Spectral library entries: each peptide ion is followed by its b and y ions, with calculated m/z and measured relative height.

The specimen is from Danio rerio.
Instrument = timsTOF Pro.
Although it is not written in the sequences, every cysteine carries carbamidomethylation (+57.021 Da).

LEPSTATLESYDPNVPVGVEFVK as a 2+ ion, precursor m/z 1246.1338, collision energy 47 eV
246.181	61	y2
340.187	34	b3
393.250	82	y3
522.292	70	y4
528.266	11	b5
599.304	57	b6
621.361	14	y5
678.382	40	y6
700.351	64	b7
777.451	38	y7
813.435	46	b8
874.503	100	y8
942.478	72	b9
973.572	10	y9
1029.510	31	b10
1184.667	36	y11
1192.573	9	b11
1299.694	18	y12
1307.600	32	b12
1462.758	10	y13
1549.790	54	y14
1617.764	24	b15

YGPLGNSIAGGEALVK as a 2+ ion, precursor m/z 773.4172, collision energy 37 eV
318.145	100	b3
359.265	12	y3
430.302	74	y4
431.229	34	b4
488.250	49	b5
559.345	18	y5
602.293	13	b6
616.366	58	y6
673.388	41	y7
689.325	41	b7
744.425	16	y8
802.409	46	b8
857.509	42	y9
873.446	30	b9
944.541	50	y10
1058.584	34	y11
1115.605	39	y12
1116.532	12	b12
1228.690	28	y13
1300.653	54	b14

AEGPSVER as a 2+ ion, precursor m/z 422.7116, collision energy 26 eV
201.087	4	b2
258.108	5	b3
304.162	23	y2
403.230	28	y3
442.193	2	b5
490.262	100	y4
541.262	4	b6
587.315	7	y5
644.336	26	y6
773.379	7	y7